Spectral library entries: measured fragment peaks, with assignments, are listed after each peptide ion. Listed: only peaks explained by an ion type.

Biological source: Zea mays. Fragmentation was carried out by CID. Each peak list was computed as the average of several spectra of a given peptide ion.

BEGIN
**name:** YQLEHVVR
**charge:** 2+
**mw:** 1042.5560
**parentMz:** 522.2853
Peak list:
(264.13 2) a2
(274.18 4) y2
(275.10 4) b2-NH3
(292.12 15) b2
(366.17 2) internal-EHV
(373.25 10) y3
(376.72 4) y6++
(380.18 5) internal-LEH
(405.21 4) b3
(431.74 9) y7-H2O++
(432.23 15) y7-NH3++
(440.75 5) y7++
(479.25 4) internal-LEHV
(493.28 3) y4-NH3
(510.31 34) y4
(513.77 3) parent-NH3++
(621.34 5) y5-H2O
(622.32 3) y5-NH3
(639.35 52) y5
(643.31 2) a5
(671.31 3) b5
(734.42 3) y6-H2O
(735.40 6) y6-NH3
(752.43 100) y6
(770.37 3) b6
(862.48 3) y7-H2O
(863.46 18) y7-NH3
(869.44 2) b7
(880.49 22) y7
END
Probability correct: 99%

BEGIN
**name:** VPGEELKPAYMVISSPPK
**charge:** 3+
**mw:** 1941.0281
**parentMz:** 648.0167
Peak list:
(316.11 6) internal-GEE
(341.21 22) y3
(413.16 9) internal-PGEE
(428.24 9) y4
(461.25 5) b9++
(498.25 6) y5-NH3
(512.23 5) b5
(515.27 22) y5
(526.24 14) internal-PGEEL
(542.78 8) b10++
(595.31 15) y11++
(597.31 5) a6
(608.30 19) b11++
(614.98 100) y17+++
(625.31 7) b6
(628.36 41) y6
(657.83 11) b12++
(714.37 5) b13++
(727.42 33) y7
(753.40 10) b7
(780.42 5) y14++
(844.94 6) y15++
(858.46 21) y8
(873.45 31) y16++
(921.97 27) y17++
(1021.52 9) y9
(1092.56 5) y10
(1189.61 12) y11
END
Probability correct: 99%

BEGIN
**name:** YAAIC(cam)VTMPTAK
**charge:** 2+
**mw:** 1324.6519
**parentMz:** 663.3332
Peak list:
(207.11 8) a2
(235.10 19) b2
(306.14 39) b3
(319.19 4) y3
(345.15 4) internal-AIC(cam)
(361.15 4) internal-C(cam)VT
(391.23 13) a4
(398.23 3) y4-H2O
(416.24 41) y4
(419.22 9) b4
(454.22 9) y8++
(474.23 4) internal-IC(cam)VT
(510.76 5) y9++
(547.28 17) y5
(551.25 3) a5
(579.25 5) b5
(648.33 43) y6
(654.82 4) parent-NH3++
(678.31 4) b6
(747.40 45) y7
(761.34 6) b7-H2O
(889.41 5) y8-H2O
(907.42 100) y8
(1020.51 26) y9
(1091.54 25) y10
(1162.58 7) y11
END
Probability correct: 99%